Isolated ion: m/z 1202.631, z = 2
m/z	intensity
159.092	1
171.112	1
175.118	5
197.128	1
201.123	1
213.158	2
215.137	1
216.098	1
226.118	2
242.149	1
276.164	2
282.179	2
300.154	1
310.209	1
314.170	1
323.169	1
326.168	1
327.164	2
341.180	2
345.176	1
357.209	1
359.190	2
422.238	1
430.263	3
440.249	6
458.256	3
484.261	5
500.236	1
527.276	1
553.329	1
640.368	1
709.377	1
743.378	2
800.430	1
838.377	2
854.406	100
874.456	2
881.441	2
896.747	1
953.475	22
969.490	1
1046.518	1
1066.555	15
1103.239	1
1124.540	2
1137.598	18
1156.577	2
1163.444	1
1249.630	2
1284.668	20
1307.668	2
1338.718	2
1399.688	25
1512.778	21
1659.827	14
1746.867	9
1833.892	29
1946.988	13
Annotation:
mz,ion
175.118,y1 +R
276.164,y2 +T
484.261,y4 +AH
854.406,y8
953.475,y9 +V
1066.555,y10 +L
1137.598,y11 +A
1284.668,y12 +F
1399.688,y13 +D
1512.778,y14 +L
1659.827,y15 +F
1746.867,y16 +S
1833.892,y17 +S
1946.988,y18 +I
215.137,b2 +LT
359.190,b4 +GS
458.256,b5 +V
197.128,b2-18
341.180,b4-18
440.249,b5-18
553.329,b6-18
640.368,b7-18
874.456,b9-18
1249.630,b12-18
430.263,a5
201.123,int(IS)
213.158,int(VI)
310.209,int(LVP)
345.176,int(TGSV)
357.209,int(GSVI)
Assignment: LTGSVISSFLDFALVPGSEAHTR [99%]
Mods: none | Molecular formula: C108H170N28O34 | Calculated monoisotopic mass: 2403.2434 Da | Measured neutral mass: 2403.247 Da

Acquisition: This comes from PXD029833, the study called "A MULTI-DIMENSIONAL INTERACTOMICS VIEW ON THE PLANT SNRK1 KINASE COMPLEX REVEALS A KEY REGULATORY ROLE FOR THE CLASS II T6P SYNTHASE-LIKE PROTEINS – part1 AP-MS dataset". Species sampled: Arabidopsis thaliana. For digestion, trypsin was used.